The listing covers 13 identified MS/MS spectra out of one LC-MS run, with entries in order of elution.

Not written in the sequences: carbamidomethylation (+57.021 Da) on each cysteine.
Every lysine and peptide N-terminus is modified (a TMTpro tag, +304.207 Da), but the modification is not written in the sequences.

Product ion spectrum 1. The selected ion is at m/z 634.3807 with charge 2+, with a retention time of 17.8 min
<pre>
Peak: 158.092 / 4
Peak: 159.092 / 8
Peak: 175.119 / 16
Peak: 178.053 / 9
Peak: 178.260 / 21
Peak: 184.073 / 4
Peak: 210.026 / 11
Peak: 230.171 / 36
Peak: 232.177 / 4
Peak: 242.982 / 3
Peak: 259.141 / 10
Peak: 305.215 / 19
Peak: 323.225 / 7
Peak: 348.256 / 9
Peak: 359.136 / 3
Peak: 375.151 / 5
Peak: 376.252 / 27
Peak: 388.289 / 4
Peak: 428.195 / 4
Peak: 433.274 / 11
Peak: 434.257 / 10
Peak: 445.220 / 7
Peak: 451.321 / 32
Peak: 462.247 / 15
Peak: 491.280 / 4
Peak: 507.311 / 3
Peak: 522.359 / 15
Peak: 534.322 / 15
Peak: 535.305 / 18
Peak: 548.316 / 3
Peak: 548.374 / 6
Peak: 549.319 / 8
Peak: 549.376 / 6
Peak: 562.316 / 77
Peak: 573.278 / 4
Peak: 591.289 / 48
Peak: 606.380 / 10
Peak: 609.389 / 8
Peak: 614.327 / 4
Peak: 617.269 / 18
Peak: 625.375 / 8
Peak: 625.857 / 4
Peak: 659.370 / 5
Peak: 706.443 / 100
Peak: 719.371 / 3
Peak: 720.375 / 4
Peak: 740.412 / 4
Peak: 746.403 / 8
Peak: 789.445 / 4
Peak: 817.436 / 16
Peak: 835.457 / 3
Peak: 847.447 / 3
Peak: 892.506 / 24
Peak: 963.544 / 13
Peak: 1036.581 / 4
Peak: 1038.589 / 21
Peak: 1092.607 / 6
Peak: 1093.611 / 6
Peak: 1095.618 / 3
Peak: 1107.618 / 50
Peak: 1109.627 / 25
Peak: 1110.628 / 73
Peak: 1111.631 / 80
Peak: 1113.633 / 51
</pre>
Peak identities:
y1+: 451.321
y2+: 522.359
y3+: 609.389
y4+: 706.443
y6+: 892.506
b1+: 376.252
b2+: 433.274
b3+: 562.316
b4+: 659.370
b5+: 746.403
b6+: 817.436
a1+: 348.256
a3+: 534.322
a6+: 789.445
precursor-H2O++: 625.375
cleaved tag: 305.215
Sequences that fit:
- AGEPSAK - 0.99
Backbone bonds with an ion: 6 of 6
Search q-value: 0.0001
Measured neutral mass: 1266.747 Da

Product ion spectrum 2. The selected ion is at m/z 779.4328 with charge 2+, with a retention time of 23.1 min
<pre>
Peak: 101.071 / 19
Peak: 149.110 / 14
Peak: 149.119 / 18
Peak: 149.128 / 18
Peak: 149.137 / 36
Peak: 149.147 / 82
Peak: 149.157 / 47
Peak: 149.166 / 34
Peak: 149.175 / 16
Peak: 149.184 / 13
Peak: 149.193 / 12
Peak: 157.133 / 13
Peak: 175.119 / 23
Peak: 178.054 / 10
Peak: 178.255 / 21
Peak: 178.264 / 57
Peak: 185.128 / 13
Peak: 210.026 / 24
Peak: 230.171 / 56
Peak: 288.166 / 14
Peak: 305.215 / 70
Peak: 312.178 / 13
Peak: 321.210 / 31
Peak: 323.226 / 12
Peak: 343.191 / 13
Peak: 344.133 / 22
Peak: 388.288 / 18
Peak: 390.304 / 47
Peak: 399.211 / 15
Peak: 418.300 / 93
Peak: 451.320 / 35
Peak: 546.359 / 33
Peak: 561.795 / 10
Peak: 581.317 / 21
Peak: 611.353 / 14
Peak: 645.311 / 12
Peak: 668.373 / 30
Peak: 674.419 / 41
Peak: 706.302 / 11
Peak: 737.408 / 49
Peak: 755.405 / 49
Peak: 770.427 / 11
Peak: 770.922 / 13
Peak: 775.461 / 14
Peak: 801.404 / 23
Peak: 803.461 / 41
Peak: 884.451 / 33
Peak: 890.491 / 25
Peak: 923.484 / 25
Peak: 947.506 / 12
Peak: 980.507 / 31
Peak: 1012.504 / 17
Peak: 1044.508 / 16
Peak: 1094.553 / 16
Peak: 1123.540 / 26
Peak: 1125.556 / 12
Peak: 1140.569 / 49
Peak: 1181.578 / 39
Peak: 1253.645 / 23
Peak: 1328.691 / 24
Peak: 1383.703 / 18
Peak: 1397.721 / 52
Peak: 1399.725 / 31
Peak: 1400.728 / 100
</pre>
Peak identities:
y1+: 451.320
y2+: 611.353
y3+: 668.373
y4+: 755.405
y5+: 884.451
y6+: 1012.504
y7+: 1140.569
b1+: 418.300
b2+: 546.359
b3+: 674.419
b4+: 803.461
b5+: 890.491
b6+: 947.506
y7-NH3+: 1123.540
a1+: 390.304
a4+: 775.461
precursor-H2O++: 770.427
precursor-NH3++: 770.922
Imm-Q: 101.071
cleaved tag: 305.215
Sequences that fit:
- IQQESGCK - 0.99
Backbone bonds with an ion: 7 of 7
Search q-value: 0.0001
Measured neutral mass: 1556.851 Da

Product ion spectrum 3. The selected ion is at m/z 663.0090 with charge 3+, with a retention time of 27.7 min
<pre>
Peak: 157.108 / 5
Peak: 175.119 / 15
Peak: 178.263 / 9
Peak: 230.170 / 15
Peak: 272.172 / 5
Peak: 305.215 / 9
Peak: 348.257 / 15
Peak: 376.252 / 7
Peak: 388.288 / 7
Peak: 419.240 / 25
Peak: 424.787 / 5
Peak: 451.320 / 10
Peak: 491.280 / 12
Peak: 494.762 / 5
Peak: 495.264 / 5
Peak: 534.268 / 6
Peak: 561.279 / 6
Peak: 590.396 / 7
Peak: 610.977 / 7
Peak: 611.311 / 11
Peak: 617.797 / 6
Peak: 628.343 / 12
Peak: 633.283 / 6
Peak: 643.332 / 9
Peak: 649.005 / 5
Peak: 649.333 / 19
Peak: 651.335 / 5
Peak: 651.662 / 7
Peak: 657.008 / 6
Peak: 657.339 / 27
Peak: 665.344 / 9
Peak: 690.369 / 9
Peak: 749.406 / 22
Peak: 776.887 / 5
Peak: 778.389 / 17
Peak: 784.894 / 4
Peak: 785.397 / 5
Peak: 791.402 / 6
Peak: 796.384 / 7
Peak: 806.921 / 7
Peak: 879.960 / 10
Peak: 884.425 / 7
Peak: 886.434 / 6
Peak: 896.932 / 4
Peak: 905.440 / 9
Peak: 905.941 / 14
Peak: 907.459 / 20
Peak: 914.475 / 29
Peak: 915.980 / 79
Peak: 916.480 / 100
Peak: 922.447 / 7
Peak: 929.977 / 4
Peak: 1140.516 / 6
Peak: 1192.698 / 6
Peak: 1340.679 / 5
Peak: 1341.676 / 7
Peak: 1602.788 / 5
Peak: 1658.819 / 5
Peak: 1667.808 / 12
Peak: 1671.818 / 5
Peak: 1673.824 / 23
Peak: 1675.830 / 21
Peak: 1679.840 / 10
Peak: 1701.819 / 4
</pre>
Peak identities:
y1+: 175.119
y2+: 272.172
y3+: 419.240
y4+: 534.268
y5+: 690.369
b6++: 494.762
b9++: 649.333
b11++: 784.894
y1-H2O+: 157.108
precursor-H2O+++: 657.008
precursor-NH3+++: 657.339
cleaved tag: 305.215
b6++ iso1: 495.264
b11++ iso1: 785.397
Sequences that fit:
- GYGYSRPPDRDFPR - 0.90
Backbone bonds with an ion: 6 of 13
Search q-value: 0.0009
Measured neutral mass: 1986.005 Da

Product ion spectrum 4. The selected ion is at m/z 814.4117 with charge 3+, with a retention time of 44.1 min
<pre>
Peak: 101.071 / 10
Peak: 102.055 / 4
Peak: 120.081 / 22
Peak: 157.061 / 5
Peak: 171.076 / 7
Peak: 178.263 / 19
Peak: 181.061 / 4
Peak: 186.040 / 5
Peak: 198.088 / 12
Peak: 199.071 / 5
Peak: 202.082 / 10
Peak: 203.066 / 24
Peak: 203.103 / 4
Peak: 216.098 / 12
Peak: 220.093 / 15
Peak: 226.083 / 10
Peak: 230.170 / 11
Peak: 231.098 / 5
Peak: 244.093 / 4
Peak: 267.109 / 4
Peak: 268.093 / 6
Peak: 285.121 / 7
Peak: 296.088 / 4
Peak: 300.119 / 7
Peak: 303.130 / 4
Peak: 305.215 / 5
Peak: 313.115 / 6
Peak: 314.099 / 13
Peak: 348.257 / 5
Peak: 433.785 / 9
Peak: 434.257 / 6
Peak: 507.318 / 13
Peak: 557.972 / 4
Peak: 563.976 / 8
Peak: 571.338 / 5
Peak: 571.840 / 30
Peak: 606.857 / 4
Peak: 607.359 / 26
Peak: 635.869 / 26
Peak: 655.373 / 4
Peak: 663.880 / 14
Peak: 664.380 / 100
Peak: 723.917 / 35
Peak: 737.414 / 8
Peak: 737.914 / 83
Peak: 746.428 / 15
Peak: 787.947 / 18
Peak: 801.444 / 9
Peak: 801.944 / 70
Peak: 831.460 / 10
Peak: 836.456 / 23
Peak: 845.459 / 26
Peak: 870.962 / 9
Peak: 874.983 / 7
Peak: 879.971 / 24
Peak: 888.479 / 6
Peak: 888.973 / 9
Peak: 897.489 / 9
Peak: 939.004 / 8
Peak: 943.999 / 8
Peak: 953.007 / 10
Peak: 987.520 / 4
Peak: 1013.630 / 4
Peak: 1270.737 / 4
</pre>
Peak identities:
y2+: 220.093
b1+: 434.257
b2++: 433.785
b3+: 1013.630
b3++: 507.318
b4++: 571.840
b5++: 607.359
b6+: 1270.737
b6++: 635.869
b7++: 664.380
b8++: 737.914
b9++: 801.944
b10++: 845.459
b11++: 888.973
b12++: 953.007
y2-H2O+: 202.082
y2-NH3+: 203.066
b7-H2O++: 655.373
b10-H2O++: 836.456
b11-H2O++: 879.971
b12-H2O++: 943.999
b13-H2O++: 987.520
int QS-H2O: 198.088
int TE-CO: 203.103
int QS: 216.098
int EN-H2O: 226.083
int TE: 231.098
int EN: 244.093
int QSS-H2O: 285.121
int QSS: 303.130
Imm-Q: 101.071
Imm-E: 102.055
Imm-F: 120.081
cleaved tag: 305.215
Sequences that fit:
- EKFEAGGFQSSQSTENS - 0.99
Backbone bonds with an ion: 13 of 16
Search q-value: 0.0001
Measured neutral mass: 2440.213 Da

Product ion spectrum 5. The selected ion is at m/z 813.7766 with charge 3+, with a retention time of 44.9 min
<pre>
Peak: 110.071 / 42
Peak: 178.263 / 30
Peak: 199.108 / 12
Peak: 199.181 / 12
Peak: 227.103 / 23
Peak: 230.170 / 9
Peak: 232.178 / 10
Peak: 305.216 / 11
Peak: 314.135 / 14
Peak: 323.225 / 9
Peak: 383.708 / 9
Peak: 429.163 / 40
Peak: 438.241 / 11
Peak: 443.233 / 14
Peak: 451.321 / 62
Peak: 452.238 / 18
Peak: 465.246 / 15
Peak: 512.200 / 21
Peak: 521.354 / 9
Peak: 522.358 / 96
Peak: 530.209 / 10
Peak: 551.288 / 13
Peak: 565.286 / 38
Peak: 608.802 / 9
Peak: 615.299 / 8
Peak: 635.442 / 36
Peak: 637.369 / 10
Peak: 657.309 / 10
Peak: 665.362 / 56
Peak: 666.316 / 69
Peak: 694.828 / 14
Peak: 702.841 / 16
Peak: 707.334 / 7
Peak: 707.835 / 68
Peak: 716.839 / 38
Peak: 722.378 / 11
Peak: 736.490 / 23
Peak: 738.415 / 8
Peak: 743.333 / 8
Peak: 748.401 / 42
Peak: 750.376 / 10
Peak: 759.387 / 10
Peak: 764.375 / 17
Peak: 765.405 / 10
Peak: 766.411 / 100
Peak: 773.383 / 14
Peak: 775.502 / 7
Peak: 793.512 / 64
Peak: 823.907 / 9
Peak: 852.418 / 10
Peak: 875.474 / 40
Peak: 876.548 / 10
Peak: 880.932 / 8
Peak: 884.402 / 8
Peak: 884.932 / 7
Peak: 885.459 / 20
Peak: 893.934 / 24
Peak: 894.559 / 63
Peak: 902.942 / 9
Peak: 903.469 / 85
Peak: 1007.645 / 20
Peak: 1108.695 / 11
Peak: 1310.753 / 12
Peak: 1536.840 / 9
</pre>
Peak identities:
y1+: 451.321
y2+: 522.358
y3+: 635.442
y4+: 736.490
y5+: 793.512
y6+: 894.559
y7+: 1007.645
y8+: 1108.695
y10+: 1310.753
y12+: 1536.840
b1+: 465.246
b3+: 665.362
b4+: 766.411
b5+: 903.469
b5++: 452.238
b7++: 565.286
b8++: 608.802
b9++: 666.316
b10++: 716.839
b11++: 773.383
b12++: 823.907
b13++: 852.418
b14++: 902.942
y5-H2O+: 775.502
y6-H2O+: 876.548
b4-H2O+: 748.401
b5-H2O+: 885.459
b5-H2O++: 443.233
b9-H2O++: 657.309
b10-H2O++: 707.835
b11-H2O++: 764.375
b14-H2O++: 893.934
a3+: 637.369
a4+: 738.415
a5+: 875.474
int PE-CO: 199.108
int PE: 227.103
int PES: 314.135
int PESD: 429.163
int PESDT: 530.209
Imm-H: 110.071
cleaved tag: 305.216
Sequences that fit:
- CTVTHPESDTLTGTIAK - 0.99
Backbone bonds with an ion: 14 of 16
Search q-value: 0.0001
Measured neutral mass: 2438.308 Da

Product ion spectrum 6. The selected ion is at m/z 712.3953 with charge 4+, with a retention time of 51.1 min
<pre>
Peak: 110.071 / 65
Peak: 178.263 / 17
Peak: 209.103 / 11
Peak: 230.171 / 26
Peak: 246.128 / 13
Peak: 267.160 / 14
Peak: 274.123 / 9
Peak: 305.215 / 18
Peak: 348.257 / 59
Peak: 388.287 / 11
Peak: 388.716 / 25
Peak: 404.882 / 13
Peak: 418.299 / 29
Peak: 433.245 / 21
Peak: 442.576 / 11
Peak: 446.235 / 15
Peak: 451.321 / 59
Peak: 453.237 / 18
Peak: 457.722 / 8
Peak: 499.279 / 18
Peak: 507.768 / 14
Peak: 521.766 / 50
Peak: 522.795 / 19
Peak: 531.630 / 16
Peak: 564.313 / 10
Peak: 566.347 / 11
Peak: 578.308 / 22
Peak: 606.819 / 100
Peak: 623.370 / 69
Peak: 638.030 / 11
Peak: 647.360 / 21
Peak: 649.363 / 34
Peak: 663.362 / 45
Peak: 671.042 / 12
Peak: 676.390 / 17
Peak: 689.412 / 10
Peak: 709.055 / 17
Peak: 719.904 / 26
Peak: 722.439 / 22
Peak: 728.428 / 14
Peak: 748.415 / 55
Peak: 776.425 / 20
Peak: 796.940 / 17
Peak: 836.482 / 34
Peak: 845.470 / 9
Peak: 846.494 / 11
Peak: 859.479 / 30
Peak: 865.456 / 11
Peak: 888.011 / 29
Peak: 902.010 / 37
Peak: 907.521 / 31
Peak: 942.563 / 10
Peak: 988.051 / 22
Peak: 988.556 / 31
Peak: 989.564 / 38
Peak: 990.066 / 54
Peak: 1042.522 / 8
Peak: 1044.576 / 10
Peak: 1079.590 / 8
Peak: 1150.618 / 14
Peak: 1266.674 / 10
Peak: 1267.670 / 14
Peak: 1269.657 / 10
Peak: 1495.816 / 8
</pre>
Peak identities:
y1+: 451.321
y2+: 566.347
y3+: 623.370
y4+: 722.439
y5+: 836.482
y6+: 907.521
y7+: 1044.576
y7++: 522.795
y10++: 676.390
y14++: 846.494
b4+: 776.425
b4++: 388.716
b5++: 453.237
b6+: 1042.522
b6++: 521.766
b7++: 578.308
b8++: 606.819
b8+++: 404.882
b9++: 663.362
b9+++: 442.576
b10++: 719.904
b11+: 1495.816
b11++: 748.415
b11+++: 499.279
b12++: 796.940
b12+++: 531.630
b13++: 845.470
b14++: 902.010
b15+++: 647.360
b16+++: 671.042
b17+++: 709.055
int HA: 209.103
Imm-H: 110.071
cleaved tag: 305.215
Sequences that fit:
- RAEDEHLGILGPPIHANVGDK - 0.90
Backbone bonds with an ion: 17 of 20
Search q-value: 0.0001
Measured neutral mass: 2845.552 Da

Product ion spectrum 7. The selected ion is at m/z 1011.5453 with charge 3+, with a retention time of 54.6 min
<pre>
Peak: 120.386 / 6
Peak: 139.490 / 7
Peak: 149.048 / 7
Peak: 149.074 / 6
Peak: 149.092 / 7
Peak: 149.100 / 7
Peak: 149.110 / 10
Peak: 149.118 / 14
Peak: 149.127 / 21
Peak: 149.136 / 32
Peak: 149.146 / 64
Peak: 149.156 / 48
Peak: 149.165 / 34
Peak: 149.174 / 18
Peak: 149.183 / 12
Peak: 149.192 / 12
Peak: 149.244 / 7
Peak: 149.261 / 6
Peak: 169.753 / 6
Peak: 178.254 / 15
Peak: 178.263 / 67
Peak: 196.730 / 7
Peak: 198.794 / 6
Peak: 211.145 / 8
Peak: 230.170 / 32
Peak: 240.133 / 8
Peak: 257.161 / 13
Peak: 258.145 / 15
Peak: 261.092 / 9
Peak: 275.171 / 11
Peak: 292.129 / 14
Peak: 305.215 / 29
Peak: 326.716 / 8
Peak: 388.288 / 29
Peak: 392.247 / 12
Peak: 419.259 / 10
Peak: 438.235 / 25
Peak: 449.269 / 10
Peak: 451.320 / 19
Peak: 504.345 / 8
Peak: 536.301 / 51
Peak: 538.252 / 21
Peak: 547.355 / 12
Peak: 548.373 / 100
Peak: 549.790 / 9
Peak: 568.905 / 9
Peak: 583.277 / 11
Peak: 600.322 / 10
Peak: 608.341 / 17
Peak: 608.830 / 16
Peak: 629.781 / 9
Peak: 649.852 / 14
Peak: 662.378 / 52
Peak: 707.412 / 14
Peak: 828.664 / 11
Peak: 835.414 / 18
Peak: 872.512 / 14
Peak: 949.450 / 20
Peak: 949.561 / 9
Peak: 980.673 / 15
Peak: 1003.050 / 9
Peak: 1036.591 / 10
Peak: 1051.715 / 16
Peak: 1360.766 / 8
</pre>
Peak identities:
y1+: 451.320
y2+: 548.373
y3+: 980.673
y4+: 1051.715
b1+: 392.247
b2+: 449.269
b3+: 536.301
b6+: 835.414
b7+: 949.450
cleaved tag: 305.215
Sequences that fit:
- SGSPSDNSGAEEMEVSLAKPK - 0.90
Backbone bonds with an ion: 9 of 20
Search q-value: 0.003
Measured neutral mass: 3031.614 Da

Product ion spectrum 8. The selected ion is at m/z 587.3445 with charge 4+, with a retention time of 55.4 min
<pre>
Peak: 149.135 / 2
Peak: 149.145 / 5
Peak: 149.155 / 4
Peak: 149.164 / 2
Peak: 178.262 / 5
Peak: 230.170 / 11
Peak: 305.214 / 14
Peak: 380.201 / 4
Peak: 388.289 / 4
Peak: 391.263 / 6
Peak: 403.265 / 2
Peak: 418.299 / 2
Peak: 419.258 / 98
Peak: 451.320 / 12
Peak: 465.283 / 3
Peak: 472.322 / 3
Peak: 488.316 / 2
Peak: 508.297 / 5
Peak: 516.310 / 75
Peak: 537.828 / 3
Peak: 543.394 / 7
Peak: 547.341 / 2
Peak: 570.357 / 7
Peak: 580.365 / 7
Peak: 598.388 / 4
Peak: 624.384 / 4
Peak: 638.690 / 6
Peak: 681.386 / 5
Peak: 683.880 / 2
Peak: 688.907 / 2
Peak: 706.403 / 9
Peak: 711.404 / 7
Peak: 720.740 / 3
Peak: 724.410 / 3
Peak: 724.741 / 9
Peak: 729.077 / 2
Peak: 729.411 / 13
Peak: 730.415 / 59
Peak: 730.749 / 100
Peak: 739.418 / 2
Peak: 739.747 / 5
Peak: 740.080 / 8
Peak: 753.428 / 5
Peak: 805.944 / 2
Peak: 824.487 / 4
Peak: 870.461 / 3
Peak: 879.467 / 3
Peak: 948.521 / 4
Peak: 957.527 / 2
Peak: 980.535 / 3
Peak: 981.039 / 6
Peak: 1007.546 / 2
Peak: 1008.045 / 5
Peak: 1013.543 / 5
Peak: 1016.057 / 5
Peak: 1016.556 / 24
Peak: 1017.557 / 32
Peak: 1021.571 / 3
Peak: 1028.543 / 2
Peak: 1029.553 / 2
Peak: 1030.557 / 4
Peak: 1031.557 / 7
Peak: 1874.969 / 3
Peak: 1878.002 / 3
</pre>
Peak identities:
y1+: 451.320
y2+: 580.365
y3+: 711.404
y4+: 824.487
b1+: 418.299
b2+: 547.341
b6+++: 465.283
b7+++: 508.297
b10++: 948.521
b5-NH3++: 624.384
b6-NH3++: 688.907
b7-NH3++: 753.428
cleaved tag: 305.214
Sequences that fit:
- IEREKEELMEK - 0.90
Backbone bonds with an ion: 7 of 10
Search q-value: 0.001
Measured neutral mass: 2345.349 Da

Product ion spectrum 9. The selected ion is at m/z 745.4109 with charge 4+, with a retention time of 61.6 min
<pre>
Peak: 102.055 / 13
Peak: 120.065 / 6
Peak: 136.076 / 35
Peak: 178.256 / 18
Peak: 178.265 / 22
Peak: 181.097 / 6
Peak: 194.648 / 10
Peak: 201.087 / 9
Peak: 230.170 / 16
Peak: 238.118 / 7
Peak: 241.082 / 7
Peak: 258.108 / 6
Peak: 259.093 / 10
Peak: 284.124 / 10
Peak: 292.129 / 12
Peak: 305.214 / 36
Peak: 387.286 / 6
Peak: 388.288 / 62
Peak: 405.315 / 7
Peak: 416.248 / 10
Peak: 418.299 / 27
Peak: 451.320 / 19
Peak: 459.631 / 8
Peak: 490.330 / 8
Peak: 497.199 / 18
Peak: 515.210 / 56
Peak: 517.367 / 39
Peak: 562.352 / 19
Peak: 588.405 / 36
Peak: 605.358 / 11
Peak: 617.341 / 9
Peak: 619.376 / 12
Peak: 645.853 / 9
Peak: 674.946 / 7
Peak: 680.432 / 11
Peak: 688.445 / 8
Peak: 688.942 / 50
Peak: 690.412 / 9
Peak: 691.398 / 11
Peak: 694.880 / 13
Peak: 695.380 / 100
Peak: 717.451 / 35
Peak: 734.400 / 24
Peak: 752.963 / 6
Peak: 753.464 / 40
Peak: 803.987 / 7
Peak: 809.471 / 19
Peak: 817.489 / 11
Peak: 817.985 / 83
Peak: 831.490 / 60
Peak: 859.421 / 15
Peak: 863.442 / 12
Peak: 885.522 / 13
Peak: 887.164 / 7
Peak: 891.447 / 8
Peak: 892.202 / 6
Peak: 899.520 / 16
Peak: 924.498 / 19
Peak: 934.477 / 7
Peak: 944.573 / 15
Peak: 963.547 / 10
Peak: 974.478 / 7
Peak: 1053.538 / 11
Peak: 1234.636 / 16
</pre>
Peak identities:
y1+: 120.065
y5+: 809.471
y6+: 924.498
y7+: 1053.538
b1+: 418.299
b2+: 517.367
b3+: 588.405
b4+: 717.451
b5+: 831.490
b6+: 944.573
b7++: 688.942
b8++: 753.464
b9++: 817.985
b10++: 899.520
b11++: 963.547
b15+++: 887.164
y1-H2O+: 102.055
b7-NH3++: 680.432
int AE: 201.087
int EE-H2O: 241.082
int QE: 258.108
int EE: 259.093
int YQ: 292.129
int GK: 490.330
int KE: 562.352
int DGK: 605.358
int GKE: 619.376
int GKEA: 690.412
int KEE: 691.398
int EDGK: 734.400
Imm-Y: 136.076
cleaved tag: 305.214
Sequences that fit:
- LVAENLKEEYQEDGKEAT - 0.99
Backbone bonds with an ion: 15 of 17
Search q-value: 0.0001
Measured neutral mass: 2977.614 Da

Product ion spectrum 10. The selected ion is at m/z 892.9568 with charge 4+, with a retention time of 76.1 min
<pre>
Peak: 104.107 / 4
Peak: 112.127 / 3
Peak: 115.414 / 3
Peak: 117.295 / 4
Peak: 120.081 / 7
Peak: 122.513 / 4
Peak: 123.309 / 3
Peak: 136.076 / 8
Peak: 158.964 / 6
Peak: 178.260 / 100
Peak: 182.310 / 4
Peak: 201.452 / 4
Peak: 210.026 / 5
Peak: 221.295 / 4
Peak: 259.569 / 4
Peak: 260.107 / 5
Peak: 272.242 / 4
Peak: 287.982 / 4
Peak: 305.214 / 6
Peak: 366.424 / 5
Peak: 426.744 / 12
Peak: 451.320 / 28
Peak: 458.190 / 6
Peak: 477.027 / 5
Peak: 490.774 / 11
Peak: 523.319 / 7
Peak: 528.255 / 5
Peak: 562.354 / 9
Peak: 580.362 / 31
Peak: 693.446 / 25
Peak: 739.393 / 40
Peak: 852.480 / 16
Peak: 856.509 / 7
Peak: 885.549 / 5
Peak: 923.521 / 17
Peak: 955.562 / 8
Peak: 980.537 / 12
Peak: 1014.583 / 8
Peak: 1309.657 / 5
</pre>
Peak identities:
y1+: 451.320
y2+: 580.362
y3+: 693.446
y4+: 856.509
y6+: 1014.583
b2+: 523.319
b4+: 739.393
b5+: 852.480
b6+: 923.521
b7+: 980.537
b10+: 1309.657
y2-H2O+: 562.354
Imm-F: 120.081
Imm-Y: 136.076
cleaved tag: 305.214
Sequences that fit:
- FASEIAGVDDLGTTGRGNDM[+15.9949]QVGTYIEK - 0.90
Backbone bonds with an ion: 11 of 27
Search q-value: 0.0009
Measured neutral mass: 3567.798 Da

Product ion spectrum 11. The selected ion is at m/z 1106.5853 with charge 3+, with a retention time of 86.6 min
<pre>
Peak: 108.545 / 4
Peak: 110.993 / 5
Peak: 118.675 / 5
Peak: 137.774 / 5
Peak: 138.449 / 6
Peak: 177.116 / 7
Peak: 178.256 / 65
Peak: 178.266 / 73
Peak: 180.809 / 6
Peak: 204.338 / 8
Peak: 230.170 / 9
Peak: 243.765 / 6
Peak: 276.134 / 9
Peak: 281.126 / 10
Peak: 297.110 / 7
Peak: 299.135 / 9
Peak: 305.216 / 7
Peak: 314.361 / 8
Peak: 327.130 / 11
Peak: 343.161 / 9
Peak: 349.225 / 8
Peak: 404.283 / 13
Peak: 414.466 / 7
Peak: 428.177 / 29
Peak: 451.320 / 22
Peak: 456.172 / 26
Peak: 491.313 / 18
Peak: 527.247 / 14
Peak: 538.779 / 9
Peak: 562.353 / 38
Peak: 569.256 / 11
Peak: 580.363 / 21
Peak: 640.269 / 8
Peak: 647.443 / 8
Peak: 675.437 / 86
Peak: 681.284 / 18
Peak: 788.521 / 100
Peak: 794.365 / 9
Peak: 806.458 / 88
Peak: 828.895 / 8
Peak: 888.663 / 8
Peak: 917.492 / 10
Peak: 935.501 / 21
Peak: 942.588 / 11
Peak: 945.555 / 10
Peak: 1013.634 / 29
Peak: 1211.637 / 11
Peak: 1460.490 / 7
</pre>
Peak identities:
y1+: 451.320
y2+: 580.363
y4+: 806.458
y5+: 935.501
b1+: 404.283
b2+: 491.313
b3+: 562.353
b4+: 675.437
b5+: 788.521
b7+: 942.588
b8+: 1013.634
y5-H2O+: 917.492
a4+: 647.443
int FQ: 276.134
int PSN-H2O: 281.126
int PSN: 299.135
int PDN: 327.130
int NEV: 343.161
int PSNE: 428.177
int PDNE: 456.172
int PSNEV: 527.247
int PDNEL: 569.256
cleaved tag: 305.216
Sequences that fit:
- VSAILPGAPDNELPSNEVFQEPEEK - 0.90
Backbone bonds with an ion: 11 of 24
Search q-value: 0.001
Measured neutral mass: 3316.734 Da

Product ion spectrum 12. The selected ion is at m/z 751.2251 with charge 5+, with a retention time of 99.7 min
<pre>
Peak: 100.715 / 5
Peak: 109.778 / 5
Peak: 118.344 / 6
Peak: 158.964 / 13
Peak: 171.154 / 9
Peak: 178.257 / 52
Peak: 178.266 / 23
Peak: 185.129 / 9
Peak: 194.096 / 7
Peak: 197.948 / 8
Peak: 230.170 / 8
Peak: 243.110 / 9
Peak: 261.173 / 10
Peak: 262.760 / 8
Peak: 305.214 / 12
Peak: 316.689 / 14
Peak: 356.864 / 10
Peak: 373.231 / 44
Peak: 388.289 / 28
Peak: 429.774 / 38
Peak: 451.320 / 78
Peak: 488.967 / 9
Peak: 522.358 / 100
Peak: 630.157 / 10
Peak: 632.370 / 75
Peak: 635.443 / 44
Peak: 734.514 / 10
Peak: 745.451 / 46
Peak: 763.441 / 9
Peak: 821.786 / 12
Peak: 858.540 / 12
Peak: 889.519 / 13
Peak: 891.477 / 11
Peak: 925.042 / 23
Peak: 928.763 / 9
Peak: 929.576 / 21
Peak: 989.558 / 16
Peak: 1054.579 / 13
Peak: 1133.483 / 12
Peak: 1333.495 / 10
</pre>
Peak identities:
y1+: 451.320
y2+: 522.358
y3+: 635.443
y4+: 734.514
b3+: 632.370
b4+: 745.451
b5+: 858.540
b6+: 929.576
b11++: 889.519
b12++: 925.042
b13++: 989.558
int LA: 185.129
int NQ: 243.110
cleaved tag: 305.214
Sequences that fit:
- QAQILASEAEKAEQINQAAGEASAVLAK - 0.90
Backbone bonds with an ion: 11 of 27
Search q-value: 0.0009
Measured neutral mass: 3751.089 Da

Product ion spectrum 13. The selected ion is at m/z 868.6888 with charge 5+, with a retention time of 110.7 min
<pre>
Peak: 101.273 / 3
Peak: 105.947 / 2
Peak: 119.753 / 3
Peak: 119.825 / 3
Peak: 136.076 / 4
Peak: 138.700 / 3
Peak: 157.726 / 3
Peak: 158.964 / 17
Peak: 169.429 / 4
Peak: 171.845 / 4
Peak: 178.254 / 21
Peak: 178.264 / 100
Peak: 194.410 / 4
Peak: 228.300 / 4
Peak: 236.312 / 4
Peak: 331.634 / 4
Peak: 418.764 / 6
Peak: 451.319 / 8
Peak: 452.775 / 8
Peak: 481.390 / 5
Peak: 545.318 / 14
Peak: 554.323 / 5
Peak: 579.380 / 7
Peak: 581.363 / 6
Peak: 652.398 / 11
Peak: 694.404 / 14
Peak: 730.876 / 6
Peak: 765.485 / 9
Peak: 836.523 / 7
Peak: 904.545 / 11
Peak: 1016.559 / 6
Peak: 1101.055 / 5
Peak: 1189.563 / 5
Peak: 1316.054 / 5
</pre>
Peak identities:
y1+: 451.319
y2+: 579.380
y3+: 694.404
y5+: 904.545
y5++: 452.775
b2+: 581.363
b3+: 652.398
b4+: 765.485
b5+: 836.523
y6-NH3+: 1016.559
Imm-Y: 136.076
Sequences that fit:
- YIAIASTTVETAEPEKEVEPALELLEPIDQK - 0.90
Backbone bonds with an ion: 8 of 30
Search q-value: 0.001
Measured neutral mass: 4338.408 Da

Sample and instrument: The material is from Mus musculus. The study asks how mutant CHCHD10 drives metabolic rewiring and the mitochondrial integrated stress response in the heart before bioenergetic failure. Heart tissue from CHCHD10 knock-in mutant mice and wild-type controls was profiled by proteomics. The peptides come from proteins digested with trypsin. MS instrument: Orbitrap Fusion Lumos | fragmentation: HCD.